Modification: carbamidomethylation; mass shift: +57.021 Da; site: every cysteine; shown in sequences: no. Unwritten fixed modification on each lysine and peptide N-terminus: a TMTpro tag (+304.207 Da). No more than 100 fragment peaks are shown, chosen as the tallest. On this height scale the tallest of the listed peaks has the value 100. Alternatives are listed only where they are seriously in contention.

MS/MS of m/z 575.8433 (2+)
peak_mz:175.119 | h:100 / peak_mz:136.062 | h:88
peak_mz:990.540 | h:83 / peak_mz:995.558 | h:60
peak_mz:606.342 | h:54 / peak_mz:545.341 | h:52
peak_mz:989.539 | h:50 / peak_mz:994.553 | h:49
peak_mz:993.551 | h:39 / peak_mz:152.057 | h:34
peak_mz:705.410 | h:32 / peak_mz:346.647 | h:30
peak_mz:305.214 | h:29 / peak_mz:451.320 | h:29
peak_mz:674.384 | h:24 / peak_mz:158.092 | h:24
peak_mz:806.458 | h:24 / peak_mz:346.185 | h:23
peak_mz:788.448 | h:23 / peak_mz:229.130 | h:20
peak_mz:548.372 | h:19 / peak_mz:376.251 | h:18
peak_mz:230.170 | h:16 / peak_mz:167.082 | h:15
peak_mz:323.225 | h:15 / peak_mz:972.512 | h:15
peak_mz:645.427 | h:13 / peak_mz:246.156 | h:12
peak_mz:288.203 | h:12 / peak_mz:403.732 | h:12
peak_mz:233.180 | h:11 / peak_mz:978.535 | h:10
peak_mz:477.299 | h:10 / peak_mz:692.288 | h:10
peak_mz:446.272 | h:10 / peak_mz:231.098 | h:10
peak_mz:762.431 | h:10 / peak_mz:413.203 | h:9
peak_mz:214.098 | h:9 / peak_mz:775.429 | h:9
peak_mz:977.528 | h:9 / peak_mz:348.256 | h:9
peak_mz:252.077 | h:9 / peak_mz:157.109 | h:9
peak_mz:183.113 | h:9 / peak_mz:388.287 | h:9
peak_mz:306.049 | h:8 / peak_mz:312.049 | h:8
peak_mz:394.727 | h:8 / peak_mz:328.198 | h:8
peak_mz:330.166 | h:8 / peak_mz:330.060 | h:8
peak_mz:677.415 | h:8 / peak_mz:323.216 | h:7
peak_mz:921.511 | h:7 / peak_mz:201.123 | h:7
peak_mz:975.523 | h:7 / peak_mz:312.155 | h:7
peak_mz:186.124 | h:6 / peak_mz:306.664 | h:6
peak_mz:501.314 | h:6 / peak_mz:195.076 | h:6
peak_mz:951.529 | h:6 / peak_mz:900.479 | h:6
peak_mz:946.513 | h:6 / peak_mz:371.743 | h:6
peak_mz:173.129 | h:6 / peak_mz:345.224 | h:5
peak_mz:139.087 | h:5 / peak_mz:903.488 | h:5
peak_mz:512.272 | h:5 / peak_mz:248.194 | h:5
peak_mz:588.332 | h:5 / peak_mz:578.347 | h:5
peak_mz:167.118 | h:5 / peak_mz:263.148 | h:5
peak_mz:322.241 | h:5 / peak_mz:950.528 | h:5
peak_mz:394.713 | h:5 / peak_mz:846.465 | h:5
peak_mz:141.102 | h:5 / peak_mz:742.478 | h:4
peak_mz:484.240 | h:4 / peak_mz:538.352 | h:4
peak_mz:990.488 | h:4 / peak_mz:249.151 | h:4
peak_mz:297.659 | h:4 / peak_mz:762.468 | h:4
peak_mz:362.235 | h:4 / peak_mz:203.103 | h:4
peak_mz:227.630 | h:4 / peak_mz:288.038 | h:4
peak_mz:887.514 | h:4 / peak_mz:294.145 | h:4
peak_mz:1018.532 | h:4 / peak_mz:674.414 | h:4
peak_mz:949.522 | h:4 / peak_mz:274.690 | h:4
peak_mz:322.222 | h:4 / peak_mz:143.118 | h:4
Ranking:
1. ATEVTVAR [0.99]
Modified residues: only the fixed ones | Formula: C43[13C]7H88N12[15N]2O16 | Precursor error: +3.7 ppm | Bonds covered: 7 of 7 | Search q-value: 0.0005 | Source protein: Microtubule-actin cross-linking factor 1, isoforms 1/2/3/4 (Macf1, Q9QXZ0) | Measured neutral mass: 1149.672 Da
Ion assignments: y1 (175.119); b3 (606.342); y5 (545.341); b4 (705.410); whole tag (305.214); y6 (674.384); y1-NH3 (158.092); b5 (806.458); b5-H2O (788.448); y2-NH3 (229.130); b1 (376.251); y2 (246.156); b2 (477.299); y4 (446.272); y7 (775.429); a1 (348.256); y1-H2O (157.109); y3-NH3 (328.198); internal TEV (330.166); a4 (677.415); internal TEV-H2O (312.155); y3 (345.224); b3-H2O (588.332); a3 (578.347); b6-H2O (887.514)

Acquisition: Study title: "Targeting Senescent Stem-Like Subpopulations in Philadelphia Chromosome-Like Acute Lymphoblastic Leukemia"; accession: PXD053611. The sample is from Mus musculus. Sample conditions: run type: fraction series; material: leukemia cells from xenograft; health: CRLF2-rearranged Ph-like B-cell acute lymphoblastic leukemia; treatment: ruxolitinib in vivo; extract: TiO2 phosphopeptide enrichment; mixed channels: ruxolitinib 0, 3, 7, 28, 56 days in two xenograft models; fraction: 2. Digestion enzyme: trypsin. Instrument: Q Exactive HF; fragmentation: HCD.